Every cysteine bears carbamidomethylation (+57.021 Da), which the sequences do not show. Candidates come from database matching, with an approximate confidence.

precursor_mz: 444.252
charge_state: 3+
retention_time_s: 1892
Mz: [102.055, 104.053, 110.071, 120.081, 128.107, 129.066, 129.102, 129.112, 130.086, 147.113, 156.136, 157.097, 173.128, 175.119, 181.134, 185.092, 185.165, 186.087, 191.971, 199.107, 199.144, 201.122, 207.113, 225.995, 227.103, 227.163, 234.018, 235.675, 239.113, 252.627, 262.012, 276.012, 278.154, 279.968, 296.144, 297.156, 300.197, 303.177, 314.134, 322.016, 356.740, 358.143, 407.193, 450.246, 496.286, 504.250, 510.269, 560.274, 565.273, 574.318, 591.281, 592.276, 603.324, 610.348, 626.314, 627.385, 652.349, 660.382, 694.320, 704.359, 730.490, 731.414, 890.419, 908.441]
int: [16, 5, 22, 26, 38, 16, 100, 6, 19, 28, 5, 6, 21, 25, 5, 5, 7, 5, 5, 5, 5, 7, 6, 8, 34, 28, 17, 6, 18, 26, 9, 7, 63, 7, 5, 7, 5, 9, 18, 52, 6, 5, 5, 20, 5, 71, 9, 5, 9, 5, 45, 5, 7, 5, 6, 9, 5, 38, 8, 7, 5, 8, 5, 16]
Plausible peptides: {"KKAGLELSPEMK": "high"}
Modified residues: none; Share of listed intensity explained: 42%; Bond coverage: 7 of 11; Protein's organism: Homo sapiens
Peak assignments: 102.055 [imm(E)], 104.053 [imm(M)], 129.102 [b2++], 130.086 [y1-NH3], 147.113 [y1], 252.627 [y4++], 278.154 [y2], 296.144 [y5++], 314.134 [SPE internal], 358.143 [PEM internal], 407.193 [y3], 504.250 [y4], 591.281 [y5], 610.348 [b6-NH3], 627.385 [b6], 704.359 [y6]
Probable co-eluting peptide: GQTHTLEDFQR/3 at m/z 444.55, with 175.119 [y1], 186.087 [b2], 303.177 [y2], 450.246 [y3], 565.273 [y4], 694.320 [y5], 908.441 [y7]

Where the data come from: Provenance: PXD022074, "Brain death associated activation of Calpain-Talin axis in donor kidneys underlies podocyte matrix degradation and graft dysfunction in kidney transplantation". The sample was obtained from Homo sapiens. Conditions of this sample: run type: fraction series; material: kidney cortex biopsy, pooled; fraction: gel slice 19. Proteolytic enzyme: trypsin. MS/MS acquired on Q Exactive HF.